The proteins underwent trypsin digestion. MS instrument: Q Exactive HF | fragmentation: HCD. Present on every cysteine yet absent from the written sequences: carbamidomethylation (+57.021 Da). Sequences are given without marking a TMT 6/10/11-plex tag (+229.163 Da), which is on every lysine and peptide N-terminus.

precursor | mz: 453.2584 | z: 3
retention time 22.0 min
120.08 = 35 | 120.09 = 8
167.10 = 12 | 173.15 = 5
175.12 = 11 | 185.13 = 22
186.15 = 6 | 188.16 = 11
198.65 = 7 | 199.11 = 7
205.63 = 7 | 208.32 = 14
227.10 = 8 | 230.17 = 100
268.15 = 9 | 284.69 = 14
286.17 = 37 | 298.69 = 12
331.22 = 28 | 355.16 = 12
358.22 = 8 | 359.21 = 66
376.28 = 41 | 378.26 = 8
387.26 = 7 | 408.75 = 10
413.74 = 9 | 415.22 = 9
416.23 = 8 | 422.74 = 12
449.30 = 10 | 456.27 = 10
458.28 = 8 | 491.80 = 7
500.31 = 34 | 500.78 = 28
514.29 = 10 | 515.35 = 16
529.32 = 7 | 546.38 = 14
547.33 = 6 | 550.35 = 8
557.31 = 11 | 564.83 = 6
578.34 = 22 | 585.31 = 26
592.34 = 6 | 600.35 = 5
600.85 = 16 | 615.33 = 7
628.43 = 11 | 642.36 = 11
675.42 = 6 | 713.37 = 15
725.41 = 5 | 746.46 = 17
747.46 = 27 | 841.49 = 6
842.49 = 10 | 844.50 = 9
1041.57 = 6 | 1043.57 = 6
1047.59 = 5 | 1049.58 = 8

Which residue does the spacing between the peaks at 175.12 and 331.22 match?
Taking the difference yields 156.10, in agreement with arginine (R), residue mass 156.10.

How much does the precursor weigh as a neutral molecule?
With 1.00728 as the proton mass, (m/z − 1.00728) × 3 = 1356.753 Da.

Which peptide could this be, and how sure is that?
EPCNLALRR (prob. 0.98)

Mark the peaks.
175.12 = y1, 230.17 = whole tag, 331.22 = y2, 359.21 = b1, 456.27 = b2, 515.35 = y4, 592.34 = b8^2+, 628.43 = y5

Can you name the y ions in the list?
y1, y2, y4 and y5.